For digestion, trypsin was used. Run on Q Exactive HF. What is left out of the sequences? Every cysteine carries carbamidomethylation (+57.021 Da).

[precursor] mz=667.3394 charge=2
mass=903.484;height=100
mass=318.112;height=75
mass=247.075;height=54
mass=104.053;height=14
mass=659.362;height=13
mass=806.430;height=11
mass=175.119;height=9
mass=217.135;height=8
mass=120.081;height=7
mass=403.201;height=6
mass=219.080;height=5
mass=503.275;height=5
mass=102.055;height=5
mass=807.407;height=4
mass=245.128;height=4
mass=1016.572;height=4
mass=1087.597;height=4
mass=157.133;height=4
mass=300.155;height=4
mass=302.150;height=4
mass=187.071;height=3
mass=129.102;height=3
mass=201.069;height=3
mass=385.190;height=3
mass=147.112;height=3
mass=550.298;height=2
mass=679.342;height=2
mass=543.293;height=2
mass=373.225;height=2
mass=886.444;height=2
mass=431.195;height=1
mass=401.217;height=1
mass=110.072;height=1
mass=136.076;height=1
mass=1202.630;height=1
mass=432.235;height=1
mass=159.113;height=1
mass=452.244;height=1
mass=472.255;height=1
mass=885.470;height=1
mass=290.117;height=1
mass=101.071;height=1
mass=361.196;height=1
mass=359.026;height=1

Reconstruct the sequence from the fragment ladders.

Precursor m/z 667.3394 at 2+ works out to 1332.664 Da neutral mass.

y series, C-terminal end first, starting from the mass of water plus a proton (19.018):
y1 175.119: +156.101 = R
y2 361.196: +186.077 = W
y3 432.235: +71.039 = A
y4 503.275: +71.040 = A
y? 659.362: +156.087 = tentatively R, or G + V, order unknown
y? 806.430: +147.068 = F
y? 903.484: +97.054 = P
y? 1016.572: +113.088 = L/I
y? 1087.597: +71.025 = A
y? 1202.630: +115.033 = D
From the final y ion to the whole peptide (MH+): 131.04 = M

b series | from N-terminus | start H+ (1.007):
b2 247.075: +246.068 = tentatively D + M, order unknown
b3 318.112: +71.037 = A
b4 431.195: +113.083 = L/I

So far the sequence reads MDALPF<gap 156.087>AAWR, with masses in place of the unread parts. Read L as L or I.

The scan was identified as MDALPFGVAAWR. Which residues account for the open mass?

156.087: GV, 156.090 by calculation
Its calculated mass is 1332.665 Da, and the precursor gives 1332.664.

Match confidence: very high, 99%
Assigned peaks:
- 175.119: y1
- 361.196: y2
- 432.235: y3
- 503.275: y4
- 659.362: y6
- 806.430: y7
- 903.484: y8
- 452.244: y8²⁺
- 1016.572: y9
- 1087.597: y10
- 1202.630: y11
- 247.075: b2
- 318.112: b3
- 431.195: b4
- 219.080: a2
- 290.117: a3
- 403.201: a4
- 187.071: internal-DA
- 217.135: internal-PF-CO
- 245.128: internal-PF
- 300.155: internal-DAL
- 302.150: internal-PFG
- 401.217: internal-PFGV
- 472.255: internal-PFGVA
- 543.293: internal-PFGVAA
- 104.053: Imm-M
- 120.081: Imm-F